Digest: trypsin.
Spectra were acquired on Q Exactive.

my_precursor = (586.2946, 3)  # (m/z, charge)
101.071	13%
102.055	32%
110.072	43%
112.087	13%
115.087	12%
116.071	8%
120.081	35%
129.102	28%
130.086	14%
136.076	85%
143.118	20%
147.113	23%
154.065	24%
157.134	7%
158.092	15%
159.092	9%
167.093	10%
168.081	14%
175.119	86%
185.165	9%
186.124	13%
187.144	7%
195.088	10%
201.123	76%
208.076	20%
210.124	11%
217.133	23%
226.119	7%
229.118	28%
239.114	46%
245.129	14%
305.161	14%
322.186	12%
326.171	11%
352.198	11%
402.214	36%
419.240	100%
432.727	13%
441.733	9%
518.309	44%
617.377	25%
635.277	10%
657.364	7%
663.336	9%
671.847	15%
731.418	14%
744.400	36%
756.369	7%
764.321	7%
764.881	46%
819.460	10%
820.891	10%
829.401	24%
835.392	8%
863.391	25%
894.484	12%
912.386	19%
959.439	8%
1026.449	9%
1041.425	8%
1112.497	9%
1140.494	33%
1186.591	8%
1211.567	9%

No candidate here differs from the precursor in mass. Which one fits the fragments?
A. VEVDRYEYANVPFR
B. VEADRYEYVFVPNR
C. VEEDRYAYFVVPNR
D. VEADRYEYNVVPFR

Answer: D
Matched b and y ions by option: 9 for A, 10 for B, 8 for C and 16 for D.

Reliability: secure, 99%
Assigned peaks:
* 419.240 = y3
* 175.119 = y1
* 136.076 = Y immonium
* 201.123 = a2
* 764.881 = y12 2+
* 518.309 = y4
* 402.214 = y3-NH3
* 120.081 = F immonium
* 1140.494 = b9
* 102.055 = E immonium
* 229.118 = b2
* 863.391 = b7
* 617.377 = y5
* 829.401 = y13 2+
* 217.133 = int. PF-CO
* 671.847 = y10 2+
* 158.092 = y1-NH3
* 245.129 = int. PF
* 305.161 = y2-NH3
* 731.418 = y6
* 112.087 = R-NH3 immonium
* 322.186 = y2
* 894.484 = y7
* 210.124 = y3 2+
* 820.891 = y13-NH3 2+
* 1026.449 = b8
* 663.336 = y10-NH3 2+
* 1112.497 = a9
* 835.392 = a7
* 1186.591 = y9
* 756.369 = y12-NH3 2+